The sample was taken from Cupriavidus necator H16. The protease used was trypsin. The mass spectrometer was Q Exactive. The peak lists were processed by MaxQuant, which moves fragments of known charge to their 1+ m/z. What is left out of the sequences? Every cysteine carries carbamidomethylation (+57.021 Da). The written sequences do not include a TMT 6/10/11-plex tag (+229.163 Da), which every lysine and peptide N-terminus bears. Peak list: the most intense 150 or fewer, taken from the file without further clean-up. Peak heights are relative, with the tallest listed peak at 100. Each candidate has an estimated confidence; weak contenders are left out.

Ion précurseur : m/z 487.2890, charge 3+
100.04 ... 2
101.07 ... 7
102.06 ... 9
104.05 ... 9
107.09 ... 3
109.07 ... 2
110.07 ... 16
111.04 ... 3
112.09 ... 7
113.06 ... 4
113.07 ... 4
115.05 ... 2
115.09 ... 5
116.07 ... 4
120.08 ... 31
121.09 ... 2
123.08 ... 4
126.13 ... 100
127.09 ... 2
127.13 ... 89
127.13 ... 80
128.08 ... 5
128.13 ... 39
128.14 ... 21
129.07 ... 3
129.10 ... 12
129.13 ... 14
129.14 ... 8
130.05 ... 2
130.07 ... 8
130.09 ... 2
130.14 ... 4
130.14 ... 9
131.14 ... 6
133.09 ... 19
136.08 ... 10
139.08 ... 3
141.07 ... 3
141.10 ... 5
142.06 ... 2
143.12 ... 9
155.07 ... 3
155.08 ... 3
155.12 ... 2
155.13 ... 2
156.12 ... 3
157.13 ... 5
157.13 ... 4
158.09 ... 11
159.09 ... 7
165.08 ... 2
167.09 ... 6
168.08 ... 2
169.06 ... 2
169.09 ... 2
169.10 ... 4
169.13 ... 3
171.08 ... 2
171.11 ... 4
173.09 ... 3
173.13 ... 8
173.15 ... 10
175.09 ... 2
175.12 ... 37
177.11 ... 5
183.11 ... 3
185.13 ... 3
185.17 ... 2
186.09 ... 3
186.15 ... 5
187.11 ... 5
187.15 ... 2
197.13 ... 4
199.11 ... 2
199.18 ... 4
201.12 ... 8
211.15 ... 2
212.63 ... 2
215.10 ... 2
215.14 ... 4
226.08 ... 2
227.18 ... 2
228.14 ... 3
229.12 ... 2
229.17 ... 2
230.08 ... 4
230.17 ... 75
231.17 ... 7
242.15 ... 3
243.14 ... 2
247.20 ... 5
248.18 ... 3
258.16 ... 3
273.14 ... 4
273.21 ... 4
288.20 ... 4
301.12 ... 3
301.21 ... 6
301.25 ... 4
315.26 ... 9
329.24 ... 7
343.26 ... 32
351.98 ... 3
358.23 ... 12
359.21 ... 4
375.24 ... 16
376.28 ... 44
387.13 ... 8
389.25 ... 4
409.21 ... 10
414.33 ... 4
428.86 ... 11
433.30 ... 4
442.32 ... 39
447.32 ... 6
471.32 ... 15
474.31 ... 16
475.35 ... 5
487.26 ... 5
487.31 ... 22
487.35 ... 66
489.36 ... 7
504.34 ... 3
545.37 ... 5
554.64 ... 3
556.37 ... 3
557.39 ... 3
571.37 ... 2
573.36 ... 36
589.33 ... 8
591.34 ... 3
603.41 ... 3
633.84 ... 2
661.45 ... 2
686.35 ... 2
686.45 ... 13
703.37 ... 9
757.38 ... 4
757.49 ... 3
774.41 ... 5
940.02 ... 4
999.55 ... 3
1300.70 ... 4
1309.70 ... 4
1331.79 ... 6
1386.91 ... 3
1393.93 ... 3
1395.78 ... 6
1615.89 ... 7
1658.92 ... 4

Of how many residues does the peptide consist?
It has 11 residues.

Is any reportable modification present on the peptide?
Modifications to report: none.

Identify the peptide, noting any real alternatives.
LVMLANDVSLR
Conf.: confident

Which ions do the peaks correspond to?
175.12: y(1), 288.20: y(2), 375.24: y(3), 474.31: y(4), 589.33: y(5), 703.37: y(6), 774.41: y(7), 343.26: b(1), 442.32: b(2), 573.36: b(3), 686.45: b(4), 757.49: b(5), 158.09: y(1)-17, 686.35: y(6)-17, 757.38: y(7)-17, 315.26: a(1), 414.33: a(2), 545.37: a(3), 301.12: AND internal, 104.05: imm(M), 112.09: imm(R-17), 230.17: cleaved tag, 126.13: tag reporter, 127.13: tag reporter, 127.13: tag reporter, 128.13: tag reporter, 128.14: tag reporter, 129.13: tag reporter, 129.14: tag reporter, 130.14: tag reporter, 130.14: tag reporter, 131.14: tag reporter, 231.17: cleaved tag isotope

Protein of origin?
2-Oxopent-4-enoate hydratase (mhpD2, Q0KFC6), residues 165 to 175.

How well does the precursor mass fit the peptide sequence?
The mass error is +1.4 ppm, as the calculated m/z is 487.2883.